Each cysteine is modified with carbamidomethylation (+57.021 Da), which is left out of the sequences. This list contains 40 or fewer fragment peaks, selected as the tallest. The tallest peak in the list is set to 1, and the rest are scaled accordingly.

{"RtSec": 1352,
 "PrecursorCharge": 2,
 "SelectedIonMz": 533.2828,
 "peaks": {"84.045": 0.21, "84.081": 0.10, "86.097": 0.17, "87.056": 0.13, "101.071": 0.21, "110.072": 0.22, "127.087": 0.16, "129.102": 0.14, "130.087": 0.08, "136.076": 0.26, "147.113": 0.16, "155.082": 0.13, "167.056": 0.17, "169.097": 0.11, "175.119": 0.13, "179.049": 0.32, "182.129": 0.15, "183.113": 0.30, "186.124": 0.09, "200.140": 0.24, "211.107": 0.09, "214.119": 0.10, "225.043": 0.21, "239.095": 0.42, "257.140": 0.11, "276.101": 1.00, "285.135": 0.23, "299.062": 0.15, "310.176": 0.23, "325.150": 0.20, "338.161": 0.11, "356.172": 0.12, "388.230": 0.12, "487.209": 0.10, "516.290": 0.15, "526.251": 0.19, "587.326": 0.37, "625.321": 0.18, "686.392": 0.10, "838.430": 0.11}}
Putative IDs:
1. QVNVVSEYK, probability 99%
Mass error: +0.8 ppm; Intensity explained: 33%; Cleavages seen: 5 of 8; Observed mass: 1064.551 Da; Peptide ends: one end was not made by the enzyme; Order not fixed by the main ion series: Q1-V2, N3-V4, S6-E7
Ions assigned: {"y1": 147.113, "y2": 310.176, "y4": 526.251, "y5": 625.321, "y7": 838.430, "y1-H2O": 129.102, "y1-NH3": 130.087, "b2-NH3": 211.107, "b3-NH3": 325.150, "a1": 101.071, "a2": 200.140, "Imm-E-H2O": 84.045, "Imm-K-NH3": 84.081, "Imm-N": 87.056, "Imm-Y": 136.076}

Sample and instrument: Proteins were proteolysed with trypsin. MS/MS fragmentation: HCD.